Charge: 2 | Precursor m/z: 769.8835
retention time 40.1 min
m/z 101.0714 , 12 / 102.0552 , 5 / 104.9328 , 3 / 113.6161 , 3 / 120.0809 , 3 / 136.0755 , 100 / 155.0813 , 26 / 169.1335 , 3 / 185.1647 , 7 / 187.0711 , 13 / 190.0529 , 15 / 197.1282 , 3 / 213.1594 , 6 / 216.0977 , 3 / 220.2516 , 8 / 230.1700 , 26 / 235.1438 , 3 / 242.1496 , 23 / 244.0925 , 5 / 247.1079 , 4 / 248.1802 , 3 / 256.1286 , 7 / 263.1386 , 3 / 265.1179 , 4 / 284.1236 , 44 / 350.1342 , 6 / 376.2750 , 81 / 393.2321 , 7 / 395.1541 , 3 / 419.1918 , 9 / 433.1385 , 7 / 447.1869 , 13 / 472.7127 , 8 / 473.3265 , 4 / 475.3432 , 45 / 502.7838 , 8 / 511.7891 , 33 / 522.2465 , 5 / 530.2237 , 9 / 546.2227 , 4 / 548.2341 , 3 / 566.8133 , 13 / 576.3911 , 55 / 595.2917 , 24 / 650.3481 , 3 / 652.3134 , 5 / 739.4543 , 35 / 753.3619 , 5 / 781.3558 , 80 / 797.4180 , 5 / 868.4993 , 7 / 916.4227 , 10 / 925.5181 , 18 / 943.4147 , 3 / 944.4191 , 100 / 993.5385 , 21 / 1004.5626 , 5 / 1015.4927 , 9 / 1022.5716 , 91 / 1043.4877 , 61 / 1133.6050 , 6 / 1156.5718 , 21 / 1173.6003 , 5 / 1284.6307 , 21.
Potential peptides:
  (ac)-M(ox)ENIPVFNC(cam)K(tmt) (90%)
PTMs: acetylation on the N-terminus, oxidation on M1, carbamidomethylation on C9 and a TMT 6/10/11-plex tag on K10; Elemental formula: C64[13C]4H108N15[15N]O20S2; Precursor mass error: +3.4 ppm; Intensity explained: 14%; Cleavages seen: 6 of 9; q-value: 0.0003; From protein: Glutamine synthetase (DQK91_03950, A0A6P1ZJN8); Protein positions: 1-10; Order taken from the database: E2-N3, P5-V6, N8-C9
Assigned peaks: 102.0552 = immonium E | 120.0809 = immonium F | 190.0529 = b1 | 230.1700 = tag ion | 376.2750 = y1 | 433.1385 = b3 | 546.2227 = b4 | 650.3481 = y3 | 797.4180 = y4 | 993.5385 = y6
Apparently also in the isolation window: (tmt)-YSDGEYVLQPGEYTVK(tmt) (3+, m/z 769.41): 475.3432 = y2 | 576.3911 = y3 | 595.2917 = b3 | 652.3134 = b4 | 739.4543 = y4 | 781.3558 = b5 | 868.4993 = y5 | 925.5181 = y6 | 944.4191 = b6 | 1022.5716 = y7 | 1043.4877 = b7 | 1156.5718 = b8 | 1284.6307 = b9

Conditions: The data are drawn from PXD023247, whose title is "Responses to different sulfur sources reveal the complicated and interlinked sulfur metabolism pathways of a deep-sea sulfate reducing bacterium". The sample was prepared from Oceanidesulfovibrio marinus. Sample details: run type: fraction series; strain: CS1; material: cells. The sample was digested using trypsin. Instrument = Q Exactive Plus; fragmentation = HCD.